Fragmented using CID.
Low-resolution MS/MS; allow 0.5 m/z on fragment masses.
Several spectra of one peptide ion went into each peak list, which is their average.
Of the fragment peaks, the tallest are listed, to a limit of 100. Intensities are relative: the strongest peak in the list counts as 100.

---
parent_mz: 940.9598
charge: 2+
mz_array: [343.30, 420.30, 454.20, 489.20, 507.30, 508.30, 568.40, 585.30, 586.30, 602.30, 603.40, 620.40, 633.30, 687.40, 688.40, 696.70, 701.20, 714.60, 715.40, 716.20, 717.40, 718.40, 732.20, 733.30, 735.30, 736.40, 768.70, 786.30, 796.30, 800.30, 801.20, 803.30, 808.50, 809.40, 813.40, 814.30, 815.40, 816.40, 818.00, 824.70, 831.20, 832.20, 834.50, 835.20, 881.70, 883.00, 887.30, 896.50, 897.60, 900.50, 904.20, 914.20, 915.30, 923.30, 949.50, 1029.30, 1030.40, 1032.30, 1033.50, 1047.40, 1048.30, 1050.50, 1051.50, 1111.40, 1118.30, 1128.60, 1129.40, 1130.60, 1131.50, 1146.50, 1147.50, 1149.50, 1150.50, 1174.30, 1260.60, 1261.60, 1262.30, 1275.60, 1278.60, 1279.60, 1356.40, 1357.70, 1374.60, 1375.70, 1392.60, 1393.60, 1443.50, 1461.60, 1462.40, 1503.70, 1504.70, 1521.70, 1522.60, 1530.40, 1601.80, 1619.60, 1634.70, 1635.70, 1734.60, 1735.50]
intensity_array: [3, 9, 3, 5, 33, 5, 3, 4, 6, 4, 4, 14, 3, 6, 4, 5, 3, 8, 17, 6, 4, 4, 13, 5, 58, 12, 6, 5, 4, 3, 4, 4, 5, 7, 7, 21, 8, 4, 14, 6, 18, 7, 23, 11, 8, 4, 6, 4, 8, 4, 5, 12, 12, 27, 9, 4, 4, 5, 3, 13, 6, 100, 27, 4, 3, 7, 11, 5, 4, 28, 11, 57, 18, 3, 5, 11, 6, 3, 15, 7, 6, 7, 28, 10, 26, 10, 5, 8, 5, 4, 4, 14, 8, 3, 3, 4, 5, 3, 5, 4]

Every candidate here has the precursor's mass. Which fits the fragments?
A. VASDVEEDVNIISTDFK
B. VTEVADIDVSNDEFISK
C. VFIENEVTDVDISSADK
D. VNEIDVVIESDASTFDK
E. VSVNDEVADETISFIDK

C, sequence VFIENEVTDVDISSADK. How many b and y ions does each candidate match? 1 for A, 2 for B, 25 for C, 4 for D and 3 for E.

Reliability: 99%
Labelled peaks: 420.30: y4, 507.30: y5, 508.30: y5 M+1, 585.30: b5-H2O, 586.30: b5-NH3, 602.30: y6-H2O, 620.40: y6, 715.40: b6-NH3, 732.20: b6, 733.30: b6 M+1, 735.30: y7, 736.40: y7 M+1, 803.30: a7, 813.40: b7-H2O, 814.30: b7-NH3, 815.40: b7-NH3 M+1, 818.00: y15(2+), 831.20: b7, 832.20: b7 M+1, 834.50: y8, 915.30: b8-NH3, 949.50: y9, 1029.30: b9-H2O, 1030.40: b9-NH3, 1047.40: b9, 1048.30: b9 M+1, 1050.50: y10, 1051.50: y10 M+1, 1128.60: b10-H2O, 1129.40: b10-NH3, 1130.60: b10-NH3 M+1, 1146.50: b10, 1147.50: b10 M+1, 1149.50: y11, 1150.50: y11 M+1, 1260.60: y12-H2O, 1261.60: b11, 1278.60: y12, 1279.60: y12 M+1, 1357.70: b12-NH3, 1374.60: b12, 1375.70: b12 M+1, 1392.60: y13, 1393.60: y13 M+1, 1461.60: b13, 1462.40: b13 M+1, 1503.70: y14-H2O, 1521.70: y14, 1522.60: y14 M+1, 1601.80: b15-H2O, 1619.60: b15, 1634.70: y15, 1635.70: y15 M+1